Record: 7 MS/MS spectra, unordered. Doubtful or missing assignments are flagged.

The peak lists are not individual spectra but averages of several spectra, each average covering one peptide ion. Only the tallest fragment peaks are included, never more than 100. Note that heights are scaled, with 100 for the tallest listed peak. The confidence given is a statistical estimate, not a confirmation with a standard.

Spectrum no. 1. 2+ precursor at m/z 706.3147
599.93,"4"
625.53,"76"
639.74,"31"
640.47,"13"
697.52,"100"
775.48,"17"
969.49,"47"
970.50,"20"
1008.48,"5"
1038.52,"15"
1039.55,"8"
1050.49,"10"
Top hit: M[Oxidation]QS[Phospho]GHTVLGVMR
Chance of being right: 80%
Other candidates: M[Oxidation]QSGHT[Phospho]VLGVMR (prob. 5%)
Marked peaks (best match): 775.48 = y7; 969.49 = y9 +GH; 1038.52 = y10-H3PO4; 640.47 = b6-H3PO4; 1008.48 = b10-H3PO4; 697.52 = prec-H2O++; 970.50 = y9 isotope; 1039.55 = y10-H3PO4 isotope

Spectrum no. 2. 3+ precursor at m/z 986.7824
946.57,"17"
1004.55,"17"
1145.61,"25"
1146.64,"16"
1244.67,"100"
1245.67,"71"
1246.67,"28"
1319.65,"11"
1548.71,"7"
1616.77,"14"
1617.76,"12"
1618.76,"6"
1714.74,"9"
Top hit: KEELGELFAQVPS[Phospho]MGEEGGDADLSIEK
Chance of being right: 55%
Other candidates: none of these (prob. 45%)
Marked peaks: 1004.55 = y10; 1319.65 = y13 +GEE; 1714.74 = y16 +PS[Phospho]M; 946.57 = b8; 1145.61 = b10 +AQ; 1244.67 = b11 +V; 1616.77 = y16-H3PO4; 1146.64 = b10 isotope; 1245.67 = b11 isotope

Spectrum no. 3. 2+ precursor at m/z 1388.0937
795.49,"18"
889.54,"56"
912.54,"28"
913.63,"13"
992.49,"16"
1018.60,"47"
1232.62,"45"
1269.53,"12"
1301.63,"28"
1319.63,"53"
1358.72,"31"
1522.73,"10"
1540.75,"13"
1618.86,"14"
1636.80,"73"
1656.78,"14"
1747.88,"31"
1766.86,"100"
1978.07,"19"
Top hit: EGS[Phospho]VSEEIVEEMGSLTEEIVDEER
Chance of being right: 45%
Other candidates: EGSVS[Phospho]EEIVEEMGSLTEEIVDEER (prob. 40%); none of these (prob. 15%)
Marked peaks (best match): 889.54 = y7; 1018.60 = y8 +E; 1232.62 = y10 +LT; 1319.63 = y11 +S; 1636.80 = y14 +EMG; 1978.07 = y17 +IVE; 1656.78 = b15; 1618.86 = y14-H2O; 1747.88 = y15-H2O; 912.54 = b9-H3PO4; 992.49 = b9-H2O; 1301.63 = b12-H3PO4; 1358.72 = b13-H3PO4; 913.63 = b9-H3PO4 isotope

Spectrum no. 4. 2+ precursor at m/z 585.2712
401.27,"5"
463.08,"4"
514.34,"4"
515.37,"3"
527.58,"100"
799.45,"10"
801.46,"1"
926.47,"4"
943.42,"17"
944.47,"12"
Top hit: KYEHLQS[Phospho]GK
Chance of being right: 99%
Other candidates: -
Explained intensity: 32%
Order not shown by the fragments: K1-Q6, S7-K9
Marked peaks: 799.45 = b6; 401.27 = y4-H3PO4; 514.34 = y5-H3PO4; 943.42 = y8-H3PO4; 463.08 = b8-H3PO4++; 944.47 = y8-H3PO4 isotope

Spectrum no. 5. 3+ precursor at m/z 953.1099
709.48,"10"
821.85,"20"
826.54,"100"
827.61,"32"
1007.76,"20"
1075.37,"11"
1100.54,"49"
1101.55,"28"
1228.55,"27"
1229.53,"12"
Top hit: INTNEHLYDQPS[Phospho]THSDVPLNNQLK
Chance of being right: 25%
Other candidates: INTNEHLYDQPSTHS[Phospho]DVPLNNQLK (prob. 20%); INTNEHLYDQPST[Phospho]HSDVPLNNQLK (prob. 10%); none of these (prob. 45%)
Marked peaks (best match): 826.54 = y7; 1075.37 = y18++; 709.48 = b6; 1100.54 = b9 +LYD; 1228.55 = b10 +Q; 1007.76 = b17-H2O++; 827.61 = y7 isotope; 1101.55 = b9 isotope; 1229.53 = b10 isotope

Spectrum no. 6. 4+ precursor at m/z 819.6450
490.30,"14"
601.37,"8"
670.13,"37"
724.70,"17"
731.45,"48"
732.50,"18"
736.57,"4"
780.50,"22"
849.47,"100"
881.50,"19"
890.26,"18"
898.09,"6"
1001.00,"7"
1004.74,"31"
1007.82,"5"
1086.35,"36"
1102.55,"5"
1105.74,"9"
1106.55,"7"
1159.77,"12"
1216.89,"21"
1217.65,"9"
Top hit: KSNS[Phospho]KEDEKLVVNNLNDYFNILQNDNK
Chance of being right: 40%
Other candidates: KS[Phospho]NSKEDEKLVVNNLNDYFNILQNDNK (prob. 40%); KSNSKEDEKLVVNNLNDY[Phospho]FNILQNDNK (prob. 5%)
Marked peaks (best match): 490.30 = y4; 731.45 = y6 +LQ; 1105.74 = y9 +FNI; 890.26 = b15++; 1004.74 = b17++ +ND; 1086.35 = b18++ +Y; 724.70 = b18+++; 1159.77 = b19++ +F; 1216.89 = b20++ +N; 849.47 = b21+++ +I; 601.37 = y5-NH3; 898.09 = b16-H3PO4++; 670.13 = b11++ or b17+++; 732.50 = y6 isotope; 1106.55 = y9 isotope

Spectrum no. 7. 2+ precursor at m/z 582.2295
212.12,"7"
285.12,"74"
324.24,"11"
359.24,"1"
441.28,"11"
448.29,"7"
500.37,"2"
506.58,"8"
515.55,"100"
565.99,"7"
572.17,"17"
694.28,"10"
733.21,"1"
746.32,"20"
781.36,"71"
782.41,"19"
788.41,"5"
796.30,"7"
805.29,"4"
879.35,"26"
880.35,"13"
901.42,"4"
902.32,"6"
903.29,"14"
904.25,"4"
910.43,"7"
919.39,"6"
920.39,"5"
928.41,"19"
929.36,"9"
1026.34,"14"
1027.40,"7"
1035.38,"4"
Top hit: HFSS[Phospho]SNYNK
Chance of being right: 50%
Other candidates: HFSSS[Phospho]NYNK (prob. 35%); HFS[Phospho]SSNYNK (prob. 10%)
Marked peaks (best match): 879.35 = y7; 1026.34 = y8 +F; 285.12 = b2 +HF; 903.29 = b7; 694.28 = y6-H3PO4; 781.36 = y7-H3PO4; 928.41 = y8-H3PO4; 441.28 = b4-H3PO4; 805.29 = b7-H3PO4; 919.39 = b8-H3PO4; 782.41 = y7-H3PO4 isotope; 880.35 = y7 isotope; 904.25 = b7 isotope; 929.36 = y8-H3PO4 isotope; 1027.40 = y8 isotope

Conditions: In terms of species, the sample is from Plasmodium falciparum. The experiment used CID for fragmentation. Fragment tolerance: 0.5 m/z.